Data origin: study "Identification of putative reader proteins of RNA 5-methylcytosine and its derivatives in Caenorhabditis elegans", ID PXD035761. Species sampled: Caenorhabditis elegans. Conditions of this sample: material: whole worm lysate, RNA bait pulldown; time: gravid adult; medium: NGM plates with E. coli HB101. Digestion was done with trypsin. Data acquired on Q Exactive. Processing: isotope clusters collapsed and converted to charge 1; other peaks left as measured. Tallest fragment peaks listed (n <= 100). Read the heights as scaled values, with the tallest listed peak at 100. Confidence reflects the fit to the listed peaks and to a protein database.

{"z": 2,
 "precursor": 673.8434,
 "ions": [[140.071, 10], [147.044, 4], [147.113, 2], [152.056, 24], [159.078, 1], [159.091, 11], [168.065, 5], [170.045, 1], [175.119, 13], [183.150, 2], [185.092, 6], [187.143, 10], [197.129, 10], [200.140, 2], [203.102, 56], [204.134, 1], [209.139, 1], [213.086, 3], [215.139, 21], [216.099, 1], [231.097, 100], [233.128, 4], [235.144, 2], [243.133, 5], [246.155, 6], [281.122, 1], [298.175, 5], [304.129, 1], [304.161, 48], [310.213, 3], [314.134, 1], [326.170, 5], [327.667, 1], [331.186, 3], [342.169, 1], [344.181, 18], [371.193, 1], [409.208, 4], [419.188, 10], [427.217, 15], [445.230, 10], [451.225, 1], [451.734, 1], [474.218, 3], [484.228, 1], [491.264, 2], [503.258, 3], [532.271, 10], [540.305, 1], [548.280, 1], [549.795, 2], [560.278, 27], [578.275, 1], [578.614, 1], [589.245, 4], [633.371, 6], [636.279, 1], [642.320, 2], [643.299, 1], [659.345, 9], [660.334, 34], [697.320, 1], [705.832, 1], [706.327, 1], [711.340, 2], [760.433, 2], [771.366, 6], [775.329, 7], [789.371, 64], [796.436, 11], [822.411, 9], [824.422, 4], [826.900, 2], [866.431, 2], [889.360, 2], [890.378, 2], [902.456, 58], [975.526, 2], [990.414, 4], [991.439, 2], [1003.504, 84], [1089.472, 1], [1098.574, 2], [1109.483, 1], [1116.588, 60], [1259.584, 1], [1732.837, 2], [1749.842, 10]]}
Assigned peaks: y1 at 175.12 | y2 at 304.16 | y3 at 419.19 | y4 at 532.27 | y5 at 660.33 | y6 at 789.37 | y7 at 902.46 | y7^2 at 451.73 | y8 at 1003.50 | y9 at 1116.59 | b2 at 231.10 | b3 at 344.18 | b4 at 445.23 | y5-18 at 642.32 | y5-17 at 643.30 | y6-18 at 771.37 | y9-18 at 1098.57 | y9-18^2 at 549.80 | b2-18 at 213.09 | b3-18 at 326.17 | b4-18 at 427.22 | b5-18 at 540.31 | a2 at 203.10 | internal LT-28 at 187.14 | internal LT-18 at 197.13 | internal LT at 215.14 | internal EL at 243.13 | internal LEQ at 371.19
Peptide call: TELTLEQIDER [confident, 99%]
Formula: C56H95N15O23
Share of listed intensity explained: 73%
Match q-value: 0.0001
Protein match: Large ribosomal subunit protein mL40 (mrpl-40, Q9TZ90)
Position in protein: 92-102
Taxon: Caenorhabditis elegans
Neutral mass: 1345.672 Da